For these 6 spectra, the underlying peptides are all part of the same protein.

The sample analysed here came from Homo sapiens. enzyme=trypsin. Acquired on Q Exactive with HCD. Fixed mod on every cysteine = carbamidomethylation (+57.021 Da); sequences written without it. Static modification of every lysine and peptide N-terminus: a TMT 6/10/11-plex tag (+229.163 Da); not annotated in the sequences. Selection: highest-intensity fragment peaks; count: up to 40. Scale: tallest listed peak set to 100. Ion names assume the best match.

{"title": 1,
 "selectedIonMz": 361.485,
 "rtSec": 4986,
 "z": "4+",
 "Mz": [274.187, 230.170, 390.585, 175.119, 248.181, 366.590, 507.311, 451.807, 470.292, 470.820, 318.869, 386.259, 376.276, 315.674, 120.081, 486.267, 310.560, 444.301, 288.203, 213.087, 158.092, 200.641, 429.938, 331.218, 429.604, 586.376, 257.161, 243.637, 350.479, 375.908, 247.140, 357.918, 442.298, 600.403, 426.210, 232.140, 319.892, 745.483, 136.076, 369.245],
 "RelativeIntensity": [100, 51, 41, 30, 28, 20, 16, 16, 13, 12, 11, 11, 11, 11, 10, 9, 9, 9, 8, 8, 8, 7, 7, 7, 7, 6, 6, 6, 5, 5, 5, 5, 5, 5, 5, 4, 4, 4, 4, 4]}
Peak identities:
mz,ion
175.119,y1
274.187,y2
486.267,y4
243.637,y4++
600.403,b3
319.892,b4+++
390.585,b6+++
158.092,y1-NH3
257.161,y2-NH3
470.292,b2-NH3
470.820,b4-NH3++
213.087,internal-PD
230.170,cleaved tag
Rank 1: RTIKPDVR (prob. 0.95)

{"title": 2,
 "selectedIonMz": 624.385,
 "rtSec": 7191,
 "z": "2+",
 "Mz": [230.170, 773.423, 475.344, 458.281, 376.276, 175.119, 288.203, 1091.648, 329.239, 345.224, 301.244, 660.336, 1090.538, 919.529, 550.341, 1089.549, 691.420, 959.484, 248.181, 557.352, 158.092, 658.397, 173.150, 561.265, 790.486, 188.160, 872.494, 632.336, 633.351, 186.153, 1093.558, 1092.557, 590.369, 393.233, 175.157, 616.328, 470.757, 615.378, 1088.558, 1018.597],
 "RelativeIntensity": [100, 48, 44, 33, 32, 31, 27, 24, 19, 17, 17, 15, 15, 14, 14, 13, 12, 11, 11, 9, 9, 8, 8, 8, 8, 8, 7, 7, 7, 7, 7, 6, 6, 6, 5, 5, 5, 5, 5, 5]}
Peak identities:
mz,ion
376.276,y1
475.344,y2
590.369,y3
691.420,y4
790.486,y5
919.529,y6
329.239,b1
458.281,b2
557.352,b3
658.397,b4
773.423,b5
872.494,b6
301.244,a1
615.378,precursor-H2O++
230.170,cleaved tag
Rank 1: VEVTDVK (prob. 0.99)

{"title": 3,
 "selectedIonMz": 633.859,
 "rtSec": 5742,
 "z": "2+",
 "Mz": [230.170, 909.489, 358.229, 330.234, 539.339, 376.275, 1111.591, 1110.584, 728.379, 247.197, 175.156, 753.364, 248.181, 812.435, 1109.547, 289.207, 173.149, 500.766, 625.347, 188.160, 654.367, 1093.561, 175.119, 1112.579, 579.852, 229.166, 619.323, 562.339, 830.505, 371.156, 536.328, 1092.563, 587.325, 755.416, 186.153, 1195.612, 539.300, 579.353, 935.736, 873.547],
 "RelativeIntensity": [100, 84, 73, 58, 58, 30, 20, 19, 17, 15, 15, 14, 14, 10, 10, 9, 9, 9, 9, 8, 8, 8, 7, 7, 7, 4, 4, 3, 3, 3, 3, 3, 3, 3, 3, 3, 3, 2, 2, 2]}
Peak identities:
mz,ion
376.275,y1
539.339,y2
654.367,y3
755.416,y4
812.435,y5
909.489,y6
358.229,b1
728.379,b5
330.234,a1
625.347,precursor-NH3++
371.156,internal-PGTD
230.170,cleaved tag
Rank 1: QPGTDYK (prob. 0.99)

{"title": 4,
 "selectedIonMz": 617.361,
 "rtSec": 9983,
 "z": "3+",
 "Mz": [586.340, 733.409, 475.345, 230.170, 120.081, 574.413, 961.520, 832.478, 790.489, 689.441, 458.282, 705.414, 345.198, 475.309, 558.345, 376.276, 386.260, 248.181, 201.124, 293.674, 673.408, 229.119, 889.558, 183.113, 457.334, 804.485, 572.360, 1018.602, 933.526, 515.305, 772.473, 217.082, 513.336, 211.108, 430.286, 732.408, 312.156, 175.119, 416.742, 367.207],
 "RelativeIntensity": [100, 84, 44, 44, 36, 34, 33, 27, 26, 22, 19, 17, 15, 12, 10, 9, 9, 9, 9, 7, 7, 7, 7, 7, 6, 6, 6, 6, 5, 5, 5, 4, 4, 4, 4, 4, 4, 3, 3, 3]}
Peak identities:
mz,ion
475.345,y2
574.413,y3
689.441,y4
790.489,y5
889.558,y6
1018.602,y7
345.198,b1
458.282,b2
586.340,b3
733.409,b4
832.478,b5
961.520,b6
457.334,y2-H2O
772.473,y5-H2O
430.286,a2
558.345,a3
705.414,a4
804.485,a5
933.526,a6
183.113,internal-VT-H2O
201.124,internal-VT
211.108,internal-VE-H2O
217.082,internal-TD
229.119,internal-VE
572.360,internal-DVK
673.408,internal-TDVK
120.081,immonium F
230.170,cleaved tag
Rank 1: DLQFVEVTDVKV (prob. 0.99)

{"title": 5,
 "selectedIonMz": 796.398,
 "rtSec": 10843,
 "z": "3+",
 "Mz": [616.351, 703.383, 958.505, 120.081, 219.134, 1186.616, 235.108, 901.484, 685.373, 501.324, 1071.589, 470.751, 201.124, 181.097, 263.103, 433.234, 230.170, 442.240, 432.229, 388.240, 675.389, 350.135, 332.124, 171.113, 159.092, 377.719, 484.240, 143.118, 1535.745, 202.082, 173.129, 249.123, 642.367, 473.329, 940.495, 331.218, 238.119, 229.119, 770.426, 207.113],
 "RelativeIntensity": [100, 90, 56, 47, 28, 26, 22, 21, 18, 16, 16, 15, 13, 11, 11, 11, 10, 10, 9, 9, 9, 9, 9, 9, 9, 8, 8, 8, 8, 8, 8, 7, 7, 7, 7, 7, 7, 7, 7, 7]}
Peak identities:
mz,ion
219.134,y2
331.218,b1
388.240,b2
501.324,b3
616.351,b4
703.383,b5
901.484,b7
958.505,b8
1071.589,b9
1186.616,b10
1535.745,b13
201.124,y2-H2O
685.373,b5-H2O
940.495,b8-H2O
473.329,a3
675.389,a5
143.118,internal-GL-CO
171.113,internal-GL
202.082,internal-NS
207.113,internal-FS-CO
229.119,internal-LD
235.108,internal-FS
249.123,internal-FT
263.103,internal-DF
332.124,internal-DFS-H2O
350.135,internal-DFS
484.240,internal-PTGID
120.081,immonium F
230.170,cleaved tag
Rank 1: TGLDSPTGIDFSDITANSFTV (prob. 0.99)

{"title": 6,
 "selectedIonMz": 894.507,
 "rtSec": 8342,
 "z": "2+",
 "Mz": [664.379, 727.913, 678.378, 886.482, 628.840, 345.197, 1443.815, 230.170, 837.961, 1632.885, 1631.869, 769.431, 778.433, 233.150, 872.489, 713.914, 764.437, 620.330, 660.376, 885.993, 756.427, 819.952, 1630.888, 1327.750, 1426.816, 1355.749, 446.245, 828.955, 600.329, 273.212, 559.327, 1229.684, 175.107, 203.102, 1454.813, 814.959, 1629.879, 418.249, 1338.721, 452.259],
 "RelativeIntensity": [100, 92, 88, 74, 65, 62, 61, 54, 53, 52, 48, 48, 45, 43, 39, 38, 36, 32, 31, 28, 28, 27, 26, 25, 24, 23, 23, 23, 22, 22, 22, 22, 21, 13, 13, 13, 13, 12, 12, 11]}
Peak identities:
mz,ion
233.150,y2
1229.684,y12
1443.815,y14
345.197,b1
446.245,b2
559.327,b3
660.376,b4
600.329,b9++
628.840,b10++
1355.749,b11
678.378,b11++
1454.813,b12
727.913,b12++
778.433,b13++
828.955,b14++
886.482,b6-NH3
620.330,b10-NH3++
1338.721,b11-NH3
769.431,b13-H2O++
819.952,b14-H2O++
418.249,a2
1327.750,a11
1426.816,a12
885.993,precursor-NH3++
175.107,internal-TT-CO
203.102,internal-TT
230.170,cleaved tag
Rank 1: DTLTSRPAQGVVTTL (prob. 0.99)

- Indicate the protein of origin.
  Fibronectin (FN1, P02751).